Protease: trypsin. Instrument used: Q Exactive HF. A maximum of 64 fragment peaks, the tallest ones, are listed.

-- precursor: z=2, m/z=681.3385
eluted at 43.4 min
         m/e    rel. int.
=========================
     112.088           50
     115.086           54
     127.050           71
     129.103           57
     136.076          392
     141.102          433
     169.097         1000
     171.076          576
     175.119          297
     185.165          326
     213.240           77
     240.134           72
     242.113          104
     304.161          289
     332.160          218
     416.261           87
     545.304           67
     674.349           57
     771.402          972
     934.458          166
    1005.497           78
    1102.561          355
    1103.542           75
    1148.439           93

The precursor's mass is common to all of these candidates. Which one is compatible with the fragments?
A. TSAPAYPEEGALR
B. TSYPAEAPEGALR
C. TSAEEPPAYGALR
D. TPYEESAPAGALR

(A)
b and y ions with a match: 8 for A, 3 for B, 3 for C and 2 for D.

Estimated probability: 0.99
Ion assignments: y1 at 175.119; y4 at 416.261; y5 at 545.304; y6 at 674.349; y7 at 771.402; y8 at 934.458; y9 at 1005.497; y10 at 1102.561; b2-18 at 171.076; b3-18 at 242.113; int(AP-28) at 141.102; int(AP) at 169.097; int(APA) at 240.134; int(PAY) at 332.160; imm R-17 at 112.088; imm Y at 136.076